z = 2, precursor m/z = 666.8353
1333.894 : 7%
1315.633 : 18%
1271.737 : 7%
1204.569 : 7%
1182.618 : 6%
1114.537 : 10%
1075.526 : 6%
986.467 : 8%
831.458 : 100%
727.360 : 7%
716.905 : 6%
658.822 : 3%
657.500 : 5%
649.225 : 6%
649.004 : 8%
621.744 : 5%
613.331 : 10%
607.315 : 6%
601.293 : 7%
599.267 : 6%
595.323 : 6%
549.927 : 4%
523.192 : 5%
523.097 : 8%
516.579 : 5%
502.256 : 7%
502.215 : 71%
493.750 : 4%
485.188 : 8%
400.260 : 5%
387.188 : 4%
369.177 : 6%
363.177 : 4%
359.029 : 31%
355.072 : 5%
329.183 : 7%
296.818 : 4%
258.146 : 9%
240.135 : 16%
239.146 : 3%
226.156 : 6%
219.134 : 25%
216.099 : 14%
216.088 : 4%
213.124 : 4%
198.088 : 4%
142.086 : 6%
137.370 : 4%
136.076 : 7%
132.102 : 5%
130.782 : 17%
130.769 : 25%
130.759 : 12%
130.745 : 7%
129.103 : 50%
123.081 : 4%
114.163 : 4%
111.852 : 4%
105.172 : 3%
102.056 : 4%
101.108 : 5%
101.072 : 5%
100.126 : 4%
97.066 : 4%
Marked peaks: y1 +L = 132.102, y2 +S = 219.134, y8 = 831.458, y10 +ED = 1075.526, y11 +E = 1204.569, b2 +KE = 258.146, b3 +E = 387.188, b4 +D = 502.215, b5 +P = 599.267, b6 +K = 727.360, b10 = 1114.537, b11^2 +S = 601.293, y3-H2O = 329.183, b2-H2O = 240.135, b3-H2O = 369.177, b4-NH3 = 485.188, a1 = 101.108, internal SQ-H2O = 198.088, internal SQ = 216.099, internal PK = 226.156, internal PKTASQ = 613.331, Q immonium = 101.072, E immonium = 102.056
Best match: KEEDPKTASQSL [99%]
Mods: none
Formula: C55H93N15O23
Theoretical neutral mass: 1331.6569 Da
Share of listed intensity explained: 51%
Backbone bonds with an ion: 8 of 11
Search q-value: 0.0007
Species: Homo sapiens
Observed mass: 1331.656 Da

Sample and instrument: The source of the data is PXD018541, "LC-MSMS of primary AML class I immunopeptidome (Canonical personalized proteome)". The biological material was derived from Homo sapiens. Data were acquired on peptides that had not been treated with a protease. Instrument used: Q Exactive HF.